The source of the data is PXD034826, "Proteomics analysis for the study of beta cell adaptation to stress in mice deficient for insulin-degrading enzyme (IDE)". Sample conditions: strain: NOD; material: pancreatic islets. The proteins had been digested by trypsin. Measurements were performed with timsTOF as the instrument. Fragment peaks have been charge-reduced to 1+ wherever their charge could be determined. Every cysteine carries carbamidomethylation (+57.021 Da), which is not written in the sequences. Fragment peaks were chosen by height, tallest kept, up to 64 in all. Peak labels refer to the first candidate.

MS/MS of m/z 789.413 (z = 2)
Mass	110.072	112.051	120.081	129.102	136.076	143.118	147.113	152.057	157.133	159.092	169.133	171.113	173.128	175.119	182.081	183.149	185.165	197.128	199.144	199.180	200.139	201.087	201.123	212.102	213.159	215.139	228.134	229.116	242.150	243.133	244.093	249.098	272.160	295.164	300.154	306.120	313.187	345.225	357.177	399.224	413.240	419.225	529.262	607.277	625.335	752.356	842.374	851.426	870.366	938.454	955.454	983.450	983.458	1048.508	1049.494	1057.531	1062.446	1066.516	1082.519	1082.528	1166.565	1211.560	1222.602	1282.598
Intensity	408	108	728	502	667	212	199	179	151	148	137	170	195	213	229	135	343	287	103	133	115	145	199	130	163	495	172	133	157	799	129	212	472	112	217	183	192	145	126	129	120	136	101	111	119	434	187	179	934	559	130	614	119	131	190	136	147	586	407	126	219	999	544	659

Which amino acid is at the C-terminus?
Arginine, written R.

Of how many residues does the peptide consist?
Peptide length = 14 residues.

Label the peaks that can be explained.
y1	175.12
y3	345.23
y6	752.36
y7	851.43
y8	938.45
y9	1066.52
y11	1222.60
b2	243.13
b4	413.24
y9-18	1048.51
y9-17	1049.49
a2	215.14
EIG internal	300.15
EIGV internal	399.22
Y immonium	136.08

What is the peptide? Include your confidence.
LEIGVQSVYEDVAR (prob. 0.99)

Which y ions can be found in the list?
y1, y3, y6, y7, y8, y9 and y11.

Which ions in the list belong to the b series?
b2 and b4.

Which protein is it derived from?
Elongator complex protein 3 (Elp3, Q9CZX0), residues 243 to 256.

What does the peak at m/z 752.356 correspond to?
The ion at m/z 752.356 is y6, corresponding to the last 6 residues (YEDVAR), charge 1+.